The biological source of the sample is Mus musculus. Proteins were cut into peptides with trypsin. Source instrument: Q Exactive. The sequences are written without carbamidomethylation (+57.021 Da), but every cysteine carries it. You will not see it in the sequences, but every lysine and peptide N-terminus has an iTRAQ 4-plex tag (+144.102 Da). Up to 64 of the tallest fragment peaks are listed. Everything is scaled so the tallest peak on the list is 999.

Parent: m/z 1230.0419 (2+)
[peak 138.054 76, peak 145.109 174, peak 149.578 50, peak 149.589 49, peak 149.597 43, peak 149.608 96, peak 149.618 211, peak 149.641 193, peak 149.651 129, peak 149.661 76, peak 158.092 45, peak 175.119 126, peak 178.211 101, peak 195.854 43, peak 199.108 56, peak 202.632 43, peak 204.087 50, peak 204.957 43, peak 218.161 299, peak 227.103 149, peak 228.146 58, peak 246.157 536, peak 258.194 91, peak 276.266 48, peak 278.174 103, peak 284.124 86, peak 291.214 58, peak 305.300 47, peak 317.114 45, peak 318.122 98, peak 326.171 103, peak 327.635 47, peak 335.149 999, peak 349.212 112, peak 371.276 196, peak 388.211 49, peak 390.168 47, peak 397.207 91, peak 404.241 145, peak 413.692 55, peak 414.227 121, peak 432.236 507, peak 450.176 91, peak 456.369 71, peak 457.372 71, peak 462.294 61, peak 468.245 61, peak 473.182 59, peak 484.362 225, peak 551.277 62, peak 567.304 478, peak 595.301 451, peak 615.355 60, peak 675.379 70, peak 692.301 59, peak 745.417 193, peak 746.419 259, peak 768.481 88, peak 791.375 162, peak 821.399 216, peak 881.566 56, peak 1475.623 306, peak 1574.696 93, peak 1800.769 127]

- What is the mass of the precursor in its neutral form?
  With 1.00728 as the proton mass, (m/z − 1.00728) × 2 = 2458.069 Da.

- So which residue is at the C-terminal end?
  Arginine (R)

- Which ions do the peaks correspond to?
    335.149 y2
  246.157 b1
  432.236 b2
  567.304 a3
  595.301 b3
  1475.623 y12-64
  218.161 a1
  821.399 b5
  145.109 tag ion
  791.375 y6
  227.103 int. PE
  404.241 a2
  175.119 y1
  414.227 b2-18
  326.171 int. PEV
  318.122 y2-17
  1574.696 y13-64
  450.176 y3
  692.301 y5
  473.182 int. PSCQ
  199.108 int. PE-28
  390.168 int. YPE
  158.092 y1-17

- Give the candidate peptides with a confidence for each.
  TWYPEVPSCQM[Oxidation]EVLEDCR (99%)

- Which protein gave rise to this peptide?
  Zona pellucida sperm-binding protein 3 receptor (Zp3r, Q60736), residues 501 to 518.